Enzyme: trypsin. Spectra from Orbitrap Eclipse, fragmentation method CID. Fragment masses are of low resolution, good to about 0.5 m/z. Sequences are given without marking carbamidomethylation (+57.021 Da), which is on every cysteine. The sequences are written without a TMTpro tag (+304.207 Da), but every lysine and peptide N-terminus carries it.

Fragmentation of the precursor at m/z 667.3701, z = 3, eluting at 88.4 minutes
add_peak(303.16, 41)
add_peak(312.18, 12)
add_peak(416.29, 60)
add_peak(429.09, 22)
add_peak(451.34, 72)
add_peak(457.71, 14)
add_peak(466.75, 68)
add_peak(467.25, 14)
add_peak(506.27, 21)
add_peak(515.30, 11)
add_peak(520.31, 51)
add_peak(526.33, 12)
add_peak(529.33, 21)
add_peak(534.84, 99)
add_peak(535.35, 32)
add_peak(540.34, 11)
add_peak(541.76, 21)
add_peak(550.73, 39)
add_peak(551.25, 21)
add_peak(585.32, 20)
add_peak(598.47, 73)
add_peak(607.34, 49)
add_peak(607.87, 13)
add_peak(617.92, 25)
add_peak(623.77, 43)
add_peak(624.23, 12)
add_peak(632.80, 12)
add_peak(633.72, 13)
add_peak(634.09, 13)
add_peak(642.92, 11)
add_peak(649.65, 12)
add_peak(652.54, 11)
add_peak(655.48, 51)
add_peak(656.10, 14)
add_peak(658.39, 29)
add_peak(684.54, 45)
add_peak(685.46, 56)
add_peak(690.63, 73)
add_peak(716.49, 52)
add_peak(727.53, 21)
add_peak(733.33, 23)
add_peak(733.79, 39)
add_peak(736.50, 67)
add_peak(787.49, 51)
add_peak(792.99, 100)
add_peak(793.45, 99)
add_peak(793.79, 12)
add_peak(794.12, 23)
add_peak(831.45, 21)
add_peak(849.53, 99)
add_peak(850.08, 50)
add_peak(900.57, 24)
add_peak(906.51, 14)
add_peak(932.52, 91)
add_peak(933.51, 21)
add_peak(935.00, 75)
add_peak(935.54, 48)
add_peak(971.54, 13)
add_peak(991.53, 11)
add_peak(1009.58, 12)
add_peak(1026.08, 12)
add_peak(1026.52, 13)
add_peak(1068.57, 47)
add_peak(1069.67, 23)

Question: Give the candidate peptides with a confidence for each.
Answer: GSAPVDTPALEELLQR
P(correct): 0.99

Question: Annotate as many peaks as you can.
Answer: y2 = 303.16; y3 = 416.29; b8-H2O²⁺ = 506.27; b8²⁺ = 515.30; b3 = 520.31; y4 = 529.33; y9²⁺ = 534.84; b9²⁺ = 550.73; y10²⁺ = 585.32; b10-H2O²⁺ = 598.47; b10²⁺ = 607.34; y11²⁺ = 642.92; y5 = 658.39; b5 = 716.49; b12-H2O²⁺ = 727.53; b12²⁺ = 736.50; y6 = 787.49; b13²⁺ = 792.99; b6 = 831.45; b14²⁺ = 849.53; y7 = 900.57; b7 = 932.52; b7 isotope = 933.51; y8 = 971.54; y9 = 1068.57; y9 isotope = 1069.67

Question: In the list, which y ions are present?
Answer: y2, y3, y4, y5, y6, y7, y8, y9, y10 and y11.

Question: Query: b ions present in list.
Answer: b3, b5, b6, b7, b8, b9, b10, b12, b13 and b14.

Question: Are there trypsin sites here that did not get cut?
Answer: No missed cleavages.

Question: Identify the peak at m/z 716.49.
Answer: The ion b5 gives the peak at m/z 716.49; it corresponds to the first 5 residues (GSAPV), charge 1+.